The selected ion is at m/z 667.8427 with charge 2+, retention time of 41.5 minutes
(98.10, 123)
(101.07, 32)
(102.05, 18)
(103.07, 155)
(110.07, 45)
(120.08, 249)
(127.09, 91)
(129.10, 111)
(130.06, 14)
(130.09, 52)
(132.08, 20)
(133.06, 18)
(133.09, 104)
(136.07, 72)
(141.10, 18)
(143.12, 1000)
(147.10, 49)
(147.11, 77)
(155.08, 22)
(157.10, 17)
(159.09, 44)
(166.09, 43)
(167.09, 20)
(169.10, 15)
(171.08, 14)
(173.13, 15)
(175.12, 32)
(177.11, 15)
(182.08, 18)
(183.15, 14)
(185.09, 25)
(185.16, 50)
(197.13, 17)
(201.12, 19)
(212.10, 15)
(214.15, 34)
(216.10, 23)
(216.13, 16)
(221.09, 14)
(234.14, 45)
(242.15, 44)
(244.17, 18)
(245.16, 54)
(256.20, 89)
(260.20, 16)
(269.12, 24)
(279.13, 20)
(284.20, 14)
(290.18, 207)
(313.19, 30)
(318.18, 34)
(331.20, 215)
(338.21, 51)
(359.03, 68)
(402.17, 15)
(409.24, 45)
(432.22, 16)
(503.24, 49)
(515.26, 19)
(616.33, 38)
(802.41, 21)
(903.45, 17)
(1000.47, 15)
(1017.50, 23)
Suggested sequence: [+57.0215]-IFNTWLGDPSK (0.75)
Precursor neutral mass: 1333.671 Da
Fragment ions:
(98.10, 123) [unassigned]
(101.07, 32) [unassigned]
(102.05, 18) [unassigned]
(103.07, 155) [unassigned]
(110.07, 45) [unassigned]
(120.08, 249) [imm(F)]
(127.09, 91) [unassigned]
(129.10, 111) [y1-H2O]
(130.06, 14) [unassigned]
(130.09, 52) [y1-NH3]
(132.08, 20) [unassigned]
(133.06, 18) [unassigned]
(133.09, 104) [unassigned]
(136.07, 72) [unassigned]
(141.10, 18) [unassigned]
(143.12, 1000) [a1]
(147.10, 49) [unassigned]
(147.11, 77) [y1]
(155.08, 22) [unassigned]
(157.10, 17) [int(PS-CO)]
(159.09, 44) [imm(W)]
(166.09, 43) [unassigned]
(167.09, 20) [unassigned]
(169.10, 15) [unassigned]
(171.08, 14) [unassigned]
(173.13, 15) [unassigned]
(175.12, 32) [unassigned]
(177.11, 15) [unassigned]
(182.08, 18) [unassigned]
(183.15, 14) [unassigned]
(185.09, 25) [int(PS)]
(185.16, 50) [unassigned]
(197.13, 17) [unassigned]
(201.12, 19) [unassigned]
(212.10, 15) [unassigned]
(214.15, 34) [unassigned]
(216.10, 23) [int(NT)]
(216.13, 16) [y2-H2O]
(221.09, 14) [unassigned]
(234.14, 45) [y2]
(242.15, 44) [unassigned]
(244.17, 18) [unassigned]
(245.16, 54) [unassigned]
(256.20, 89) [unassigned]
(260.20, 16) [unassigned]
(269.12, 24) [unassigned]
(279.13, 20) [unassigned]
(284.20, 14) [unassigned]
(290.18, 207) [a2]
(313.19, 30) [y3-H2O]
(318.18, 34) [b2]
(331.20, 215) [y3]
(338.21, 51) [unassigned]
(359.03, 68) [unassigned]
(402.17, 15) [unassigned]
(409.24, 45) [unassigned]
(432.22, 16) [b3]
(503.24, 49) [y5]
(515.26, 19) [b4-H2O]
(616.33, 38) [y6]
(802.41, 21) [y7]
(903.45, 17) [y8]
(1000.47, 15) [y9-NH3]
(1017.50, 23) [y9]

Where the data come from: Proteins were proteolysed with trypsin. The data were collected using HCD fragmentation.